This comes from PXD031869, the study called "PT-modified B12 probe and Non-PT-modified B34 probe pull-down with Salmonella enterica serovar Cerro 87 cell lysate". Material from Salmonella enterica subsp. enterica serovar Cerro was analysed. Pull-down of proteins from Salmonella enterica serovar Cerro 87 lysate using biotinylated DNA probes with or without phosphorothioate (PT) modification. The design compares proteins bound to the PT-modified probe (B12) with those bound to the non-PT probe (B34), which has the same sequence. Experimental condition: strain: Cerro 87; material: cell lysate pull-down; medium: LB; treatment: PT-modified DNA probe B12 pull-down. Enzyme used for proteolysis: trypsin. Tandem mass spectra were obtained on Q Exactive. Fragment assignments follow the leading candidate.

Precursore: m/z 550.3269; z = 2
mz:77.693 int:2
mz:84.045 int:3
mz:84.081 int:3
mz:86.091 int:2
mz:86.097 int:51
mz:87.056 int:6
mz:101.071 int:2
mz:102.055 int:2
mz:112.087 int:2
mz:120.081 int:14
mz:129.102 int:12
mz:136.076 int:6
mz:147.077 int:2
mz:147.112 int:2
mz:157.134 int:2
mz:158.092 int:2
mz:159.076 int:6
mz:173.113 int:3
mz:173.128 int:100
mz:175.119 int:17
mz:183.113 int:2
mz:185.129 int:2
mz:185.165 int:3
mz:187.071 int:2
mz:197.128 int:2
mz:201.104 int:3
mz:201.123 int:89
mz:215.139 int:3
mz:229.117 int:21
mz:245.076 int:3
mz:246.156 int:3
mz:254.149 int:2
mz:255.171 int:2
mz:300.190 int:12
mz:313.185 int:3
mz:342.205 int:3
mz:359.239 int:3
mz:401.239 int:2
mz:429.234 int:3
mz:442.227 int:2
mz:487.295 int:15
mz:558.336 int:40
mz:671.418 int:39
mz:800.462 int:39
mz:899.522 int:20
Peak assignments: 175.119 y1 +R | 246.156 y2 +A | 359.239 y3 +L | 487.295 y4 +Q | 558.336 y5 +A | 671.418 y6 +L | 800.462 y7 +E | 899.522 y8 +V | 201.123 b2 +SL | 300.190 b3 +V | 429.234 b4 +E | 158.092 y1-NH3 | 183.113 b2-H2O | 173.128 a2 | 401.239 a4 | 157.134 internal LA-CO | 185.129 internal LA | 229.117 internal VE | 313.185 internal LAQ | 442.227 internal ELAQ | 84.045 Imm-E-H2O | 86.097 Imm-L/I | 101.071 Imm-Q | 102.055 Imm-E | 112.087 Imm-R-NH3
Proposed sequence: SLVELAQLAR
Est. probability: 99%
Mods: none; Chemical formula: C48H86N14O15; Calculated mass: 1098.6397 Da; Error: -0.4 ppm; Backbone bonds with an ion: 8 of 9; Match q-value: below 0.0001; Neutral mass: 1098.639 Da